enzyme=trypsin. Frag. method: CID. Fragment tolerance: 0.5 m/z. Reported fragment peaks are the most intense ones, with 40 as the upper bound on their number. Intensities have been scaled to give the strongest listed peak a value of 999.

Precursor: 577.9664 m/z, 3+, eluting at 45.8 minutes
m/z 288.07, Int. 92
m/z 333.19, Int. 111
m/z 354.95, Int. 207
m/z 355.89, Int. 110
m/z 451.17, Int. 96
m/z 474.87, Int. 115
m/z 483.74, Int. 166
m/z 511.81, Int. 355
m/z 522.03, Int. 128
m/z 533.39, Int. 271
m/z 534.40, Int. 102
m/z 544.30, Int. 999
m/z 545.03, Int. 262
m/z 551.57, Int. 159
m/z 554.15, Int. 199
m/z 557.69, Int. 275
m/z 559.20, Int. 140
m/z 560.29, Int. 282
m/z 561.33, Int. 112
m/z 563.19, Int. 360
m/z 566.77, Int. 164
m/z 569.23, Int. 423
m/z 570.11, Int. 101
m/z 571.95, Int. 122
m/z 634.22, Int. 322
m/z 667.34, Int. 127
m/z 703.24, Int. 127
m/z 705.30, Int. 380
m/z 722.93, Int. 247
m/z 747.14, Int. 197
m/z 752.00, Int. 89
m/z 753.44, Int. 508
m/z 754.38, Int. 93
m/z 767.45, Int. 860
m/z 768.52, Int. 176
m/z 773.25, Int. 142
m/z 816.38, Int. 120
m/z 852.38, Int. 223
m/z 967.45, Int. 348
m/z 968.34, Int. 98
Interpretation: TPGAMEHELVLHQ(+0.98)LR
Est. probability: 98%
Modifications: deamidation on Q13
Formula: C75H122N22O23S
Monoisotopic mass: 1730.8774 Da
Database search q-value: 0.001
Neutral mass: 1730.877 Da
Fragment annotation: 288.07 y2+ | 554.15 y4+ | 667.34 y5+ | 703.24 y11++ | 767.45 y13++ | 816.38 y14++ | 544.30 y14+++ | 483.74 b9++ | 533.39 b10++ | 722.93 b13++ | 569.23 b6-H2O+ | 474.87 b9-H2O++ | 570.11 b6-H2O+ 13C